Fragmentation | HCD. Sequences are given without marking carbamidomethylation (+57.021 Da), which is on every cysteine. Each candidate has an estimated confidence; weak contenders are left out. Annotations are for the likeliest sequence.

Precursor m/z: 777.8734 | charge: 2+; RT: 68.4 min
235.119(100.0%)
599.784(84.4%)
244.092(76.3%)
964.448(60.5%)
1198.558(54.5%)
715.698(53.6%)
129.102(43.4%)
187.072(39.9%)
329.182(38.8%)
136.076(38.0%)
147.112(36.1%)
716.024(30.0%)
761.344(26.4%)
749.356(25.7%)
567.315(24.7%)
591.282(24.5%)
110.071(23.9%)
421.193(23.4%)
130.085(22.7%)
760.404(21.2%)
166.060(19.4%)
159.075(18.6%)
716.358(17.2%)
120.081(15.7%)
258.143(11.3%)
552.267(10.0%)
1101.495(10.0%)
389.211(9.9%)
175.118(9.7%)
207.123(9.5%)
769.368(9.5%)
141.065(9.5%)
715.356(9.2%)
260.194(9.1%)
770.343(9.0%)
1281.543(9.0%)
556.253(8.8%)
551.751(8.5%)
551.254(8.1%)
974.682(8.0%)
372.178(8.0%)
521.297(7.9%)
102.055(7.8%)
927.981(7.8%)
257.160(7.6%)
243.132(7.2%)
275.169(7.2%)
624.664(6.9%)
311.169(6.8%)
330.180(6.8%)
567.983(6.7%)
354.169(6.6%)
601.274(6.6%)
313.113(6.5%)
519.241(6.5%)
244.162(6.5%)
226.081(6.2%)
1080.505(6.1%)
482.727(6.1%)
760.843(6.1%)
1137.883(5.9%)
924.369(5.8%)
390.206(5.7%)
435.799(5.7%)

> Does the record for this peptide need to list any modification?
No modifications to list.

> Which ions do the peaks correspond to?
- 102.055: imm. E
- 110.071: imm. H
- 129.102: y1-H2O
- 130.085: y1-NH3
- 136.076: imm. Y
- 147.112: y1
- 159.075: a2
- 187.072: b2
- 207.123: internal PH-CO
- 226.081: b3-H2O
- 235.119: internal PH
- 244.092: b3
- 257.160: y2-H2O
- 258.143: y2-NH3
- 275.169: y2
- 389.211: y3
- 421.193: internal PHW
- 482.727: y7(2+)
- 551.254: y8(2+)
- 551.751: y8(2+) M+1
- 552.267: y4
- 591.282: b6
- 599.784: y9(2+)
- 749.356: y12(2+)
- 761.344: y6-NH3
- 769.368: precursor-NH3(2+)
- 964.448: y7
- 1101.495: y8
- 1198.558: y9

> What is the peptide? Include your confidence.
1) GEGLPHWPEYNQK 99%

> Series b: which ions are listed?
b2, b3 and b6.

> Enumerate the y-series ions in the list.
y1, y2, y3, y4, y7, y8, y9 and y12.

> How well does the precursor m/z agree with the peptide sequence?
The error is +3.8 ppm relative to the theoretical m/z of 777.8704.

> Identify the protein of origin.
Liver carboxylesterase 1 (CES1, P23141), residues 511 to 523.